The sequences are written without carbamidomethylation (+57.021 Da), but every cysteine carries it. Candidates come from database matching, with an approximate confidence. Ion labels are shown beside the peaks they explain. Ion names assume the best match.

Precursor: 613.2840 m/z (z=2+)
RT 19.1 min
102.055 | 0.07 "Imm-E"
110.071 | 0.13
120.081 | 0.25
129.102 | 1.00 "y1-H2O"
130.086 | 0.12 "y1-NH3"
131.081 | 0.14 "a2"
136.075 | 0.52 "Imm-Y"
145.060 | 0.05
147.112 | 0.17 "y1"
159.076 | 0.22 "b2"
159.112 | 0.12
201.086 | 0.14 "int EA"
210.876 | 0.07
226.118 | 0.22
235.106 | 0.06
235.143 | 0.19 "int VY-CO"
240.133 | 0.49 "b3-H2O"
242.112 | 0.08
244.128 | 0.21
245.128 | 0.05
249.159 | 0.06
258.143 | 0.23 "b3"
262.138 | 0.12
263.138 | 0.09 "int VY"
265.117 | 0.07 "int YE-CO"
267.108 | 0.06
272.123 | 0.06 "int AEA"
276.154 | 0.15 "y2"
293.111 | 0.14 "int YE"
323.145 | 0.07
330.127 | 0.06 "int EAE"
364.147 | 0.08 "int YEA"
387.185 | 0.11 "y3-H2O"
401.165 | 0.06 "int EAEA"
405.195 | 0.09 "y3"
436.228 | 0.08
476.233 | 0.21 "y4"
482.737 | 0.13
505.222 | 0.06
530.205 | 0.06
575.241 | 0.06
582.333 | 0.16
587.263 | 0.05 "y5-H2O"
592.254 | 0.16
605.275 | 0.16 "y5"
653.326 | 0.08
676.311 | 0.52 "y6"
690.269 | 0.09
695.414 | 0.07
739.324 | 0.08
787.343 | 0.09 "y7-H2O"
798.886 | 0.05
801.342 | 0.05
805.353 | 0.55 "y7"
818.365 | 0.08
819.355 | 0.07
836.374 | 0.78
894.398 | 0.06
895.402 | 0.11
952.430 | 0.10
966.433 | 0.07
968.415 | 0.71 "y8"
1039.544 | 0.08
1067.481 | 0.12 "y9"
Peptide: ASVYEAEAEEK
Match confidence: secure, 99%
Next best: none found
Modifications: none; Elemental formula: C52H80N12O22; Theoretical neutral mass: 1224.5510 Da; Matched intensity: 62%; Backbone bonds with an ion: 9 of 10; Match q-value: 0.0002; Source protein: Tropomyosin-2-like (LOC116295717, A0A6P8I3W1); Observed mass: 1224.553 Da; Stretches of unproven order: A1-S2

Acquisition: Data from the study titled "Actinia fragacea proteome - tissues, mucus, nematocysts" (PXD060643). Derived from Actinia fragacea. Peptides were generated by digestion with trypsin. Measurements were performed with Q Exactive HF as the instrument.